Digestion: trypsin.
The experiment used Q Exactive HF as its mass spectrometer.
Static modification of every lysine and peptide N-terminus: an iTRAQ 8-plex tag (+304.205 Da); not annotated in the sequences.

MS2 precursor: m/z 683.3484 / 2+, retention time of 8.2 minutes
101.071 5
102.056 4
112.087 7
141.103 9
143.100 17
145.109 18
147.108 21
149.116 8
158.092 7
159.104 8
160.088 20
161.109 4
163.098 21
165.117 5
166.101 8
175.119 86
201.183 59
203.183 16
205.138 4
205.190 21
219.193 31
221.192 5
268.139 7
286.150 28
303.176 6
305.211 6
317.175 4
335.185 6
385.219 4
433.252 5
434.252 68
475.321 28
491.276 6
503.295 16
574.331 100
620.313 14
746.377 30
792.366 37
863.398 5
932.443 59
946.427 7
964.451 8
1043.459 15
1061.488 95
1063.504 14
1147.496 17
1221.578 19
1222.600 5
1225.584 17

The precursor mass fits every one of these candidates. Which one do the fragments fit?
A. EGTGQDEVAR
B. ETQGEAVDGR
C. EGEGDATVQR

Candidate C: EGEGDATVQR.

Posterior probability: 99%
Identified fragments:
m/z 175.119: y1
m/z 303.176: y2
m/z 503.295: y4
m/z 574.331: y5
m/z 746.377: y7
m/z 932.443: y9
m/z 434.252: b1
m/z 491.276: b2
m/z 620.313: b3
m/z 792.366: b5
m/z 863.398: b6
m/z 964.451: b7
m/z 158.092: y1-NH3
m/z 286.150: y2-NH3
m/z 385.219: y3-NH3
m/z 101.071: imm. Q
m/z 102.056: imm. E
m/z 112.087: imm. R-NH3
m/z 305.211: tag ion